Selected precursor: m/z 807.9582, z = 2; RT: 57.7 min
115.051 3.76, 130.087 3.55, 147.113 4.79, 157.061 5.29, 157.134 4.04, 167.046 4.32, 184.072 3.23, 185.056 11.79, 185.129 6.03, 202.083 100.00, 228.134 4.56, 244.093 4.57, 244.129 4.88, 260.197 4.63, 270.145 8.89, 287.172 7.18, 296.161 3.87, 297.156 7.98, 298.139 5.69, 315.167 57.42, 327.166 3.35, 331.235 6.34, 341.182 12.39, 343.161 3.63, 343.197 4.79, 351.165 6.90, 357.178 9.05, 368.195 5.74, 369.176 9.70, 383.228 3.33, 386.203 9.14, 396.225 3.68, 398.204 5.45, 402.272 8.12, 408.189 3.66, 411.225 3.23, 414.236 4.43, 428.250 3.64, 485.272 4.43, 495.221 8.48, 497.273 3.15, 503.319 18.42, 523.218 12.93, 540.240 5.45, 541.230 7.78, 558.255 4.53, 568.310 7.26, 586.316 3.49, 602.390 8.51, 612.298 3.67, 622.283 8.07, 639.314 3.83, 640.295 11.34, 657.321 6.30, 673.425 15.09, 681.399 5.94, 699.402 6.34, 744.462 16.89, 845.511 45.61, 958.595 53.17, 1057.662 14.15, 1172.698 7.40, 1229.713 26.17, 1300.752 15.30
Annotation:
- y1, 147.113
- y2, 260.197
- y3, 331.235
- y4, 402.272
- y5, 503.319
- y6, 602.390
- y7, 673.425
- y8, 744.462
- y9, 845.511
- y10, 958.595
- y11, 1057.662
- y12, 1172.698
- y13, 1229.713
- y14, 1300.752
- b2, 202.083
- b3, 315.167
- b4, 386.203
- b6, 558.255
- b7, 657.321
- y1-NH3, 130.087
- b2-H2O, 184.072
- b2-NH3, 185.056
- b3-H2O, 297.156
- b3-NH3, 298.139
- b4-H2O, 368.195
- b4-NH3, 369.176
- b6-H2O, 540.240
- b6-NH3, 541.230
- b7-H2O, 639.314
- b7-NH3, 640.295
- a3, 287.172
- int LA-CO, 157.134
- int LA, 185.129
- int NL, 228.134
- int AGD, 244.093
- int TAA, 244.129
- int AGDV, 343.161
- int TAAV, 343.197
- int LAGD, 357.178
Leading candidate: SNLAGDVITAAVTAAIK, probability 0.99
Calculated monoisotopic mass: 1613.8988 Da
Mass error: +1.9 ppm
Share of listed intensity explained: 80%
Bonds covered: 15 of 16
Source protein: Reticulophagy regulator 1 (RETREG1, Q9H6L5)
Residues: 410-426
Protein's organism: Homo sapiens

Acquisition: The analysed material came from Homo sapiens. The method of fragmentation was HCD.